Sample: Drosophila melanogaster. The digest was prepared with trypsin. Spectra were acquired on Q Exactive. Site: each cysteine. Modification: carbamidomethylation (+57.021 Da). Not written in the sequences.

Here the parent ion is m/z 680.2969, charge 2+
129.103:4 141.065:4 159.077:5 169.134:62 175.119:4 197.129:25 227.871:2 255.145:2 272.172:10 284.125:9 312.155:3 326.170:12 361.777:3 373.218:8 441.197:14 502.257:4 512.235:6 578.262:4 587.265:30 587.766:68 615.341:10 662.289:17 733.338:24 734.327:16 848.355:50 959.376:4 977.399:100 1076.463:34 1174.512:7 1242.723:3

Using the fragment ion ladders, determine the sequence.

Precursor at m/z 680.2969 and 2+, hence neutral mass 1358.579 Da.

The y-ion series, read from the C-terminus, with a start of 19.018 (water plus a proton):
y1 175.119: +156.101 = R
y2 272.172: +97.053 = P
y3 373.218: +101.046 = T
y4 502.257: +129.039 = E
y5 662.289: +160.032 = C(+57.02)
y6 733.338: +71.049 = A
y7 848.355: +115.017 = D
y8 977.399: +129.044 = E
y9 1076.463: +99.064 = V
Remainder from the last y ion to MH+: 283.12 = maybe P + W; order not shown

b series read N-terminus first; origin at a proton (1.007):
b? 284.125: +283.118 = maybe P + W; order not shown
b? 512.235: +228.110 = maybe D + L/I, or E + V, or M + P; order not shown

The steps fix [283.118]VEDACETPR, where a mass stands for residues that they leave open.

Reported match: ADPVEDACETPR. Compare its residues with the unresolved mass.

283.118: ADP, 283.117 by calculation
Whole peptide: calculated 1358.577 Da, measured 1358.579.

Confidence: 99%
Assigned peaks: 159.077 a2 | 169.134 internal PV-CO | 175.119 y1 | 197.129 internal PV | 255.145 y2-NH3 | 272.172 y2 | 284.125 b3 | 312.155 internal DPV | 326.170 internal PVE | 373.218 y3 | 441.197 internal DPVE | 502.257 y4 | 512.235 b5 | 578.262 y10-H2O²⁺ | 587.265 y10²⁺ | 662.289 y5 | 733.338 y6 | 848.355 y7 | 959.376 y8-H2O | 977.399 y8 | 1076.463 y9